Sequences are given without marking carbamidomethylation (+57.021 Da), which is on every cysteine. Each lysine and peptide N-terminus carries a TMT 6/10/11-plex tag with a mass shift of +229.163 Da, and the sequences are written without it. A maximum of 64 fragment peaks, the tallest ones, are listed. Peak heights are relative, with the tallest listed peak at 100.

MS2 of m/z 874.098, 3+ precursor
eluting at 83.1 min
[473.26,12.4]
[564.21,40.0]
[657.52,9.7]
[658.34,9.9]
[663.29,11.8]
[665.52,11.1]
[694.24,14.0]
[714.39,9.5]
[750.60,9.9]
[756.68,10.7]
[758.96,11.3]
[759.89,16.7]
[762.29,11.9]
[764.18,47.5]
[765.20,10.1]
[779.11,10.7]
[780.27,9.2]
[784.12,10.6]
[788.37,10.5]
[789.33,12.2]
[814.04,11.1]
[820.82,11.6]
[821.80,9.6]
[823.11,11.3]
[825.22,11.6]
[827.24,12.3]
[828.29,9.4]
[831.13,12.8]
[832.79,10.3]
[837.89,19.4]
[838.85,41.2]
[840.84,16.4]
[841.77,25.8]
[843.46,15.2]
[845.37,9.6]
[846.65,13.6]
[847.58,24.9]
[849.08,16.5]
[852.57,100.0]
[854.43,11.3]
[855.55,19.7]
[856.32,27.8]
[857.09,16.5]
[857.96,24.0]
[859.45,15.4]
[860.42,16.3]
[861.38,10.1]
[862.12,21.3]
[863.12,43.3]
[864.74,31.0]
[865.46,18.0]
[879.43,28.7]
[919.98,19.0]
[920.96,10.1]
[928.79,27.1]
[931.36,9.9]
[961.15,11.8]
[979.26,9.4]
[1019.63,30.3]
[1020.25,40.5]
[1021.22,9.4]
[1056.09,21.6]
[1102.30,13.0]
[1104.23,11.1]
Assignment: TSETNTPQGNQEQLVTVMEER
Match confidence: fairly high
Chemical formula: C104[13C]4H179N30[15N]O42S; Calculated monoisotopic mass: 2619.2649 Da; Cleavages seen: 6 of 20; Source protein: Ninein (NIN, Q8N4C6); Location: 2019-2039; Taxon: Homo sapiens; Order taken from the database: T1-N5, T6-Q11, Q13-V15, M18-R21
Peak assignments:
564.21,y4+
663.29,y5+
764.18,y6+
1104.23,y9+
762.29,b5+
694.24,b11++
928.79,b15++
979.26,b16++
863.12,y7+ or b6+
879.43,y15++ or b14++
765.20,y6+ M+1

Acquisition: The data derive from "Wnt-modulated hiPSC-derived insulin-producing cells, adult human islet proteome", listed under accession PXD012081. Taxonomy: Homo sapiens. Sample details: run type: fraction series; material: hiPSC-derived pancreatic endocrine cells and adult pancreatic islets (mixed in TMT pool); extract: basic pH reversed-phase peptide fraction. Digestion of the proteins employed trypsin. Instrument: Orbitrap Fusion; fragmentation: CID. Fragment masses are of low resolution, good to about 0.5 m/z.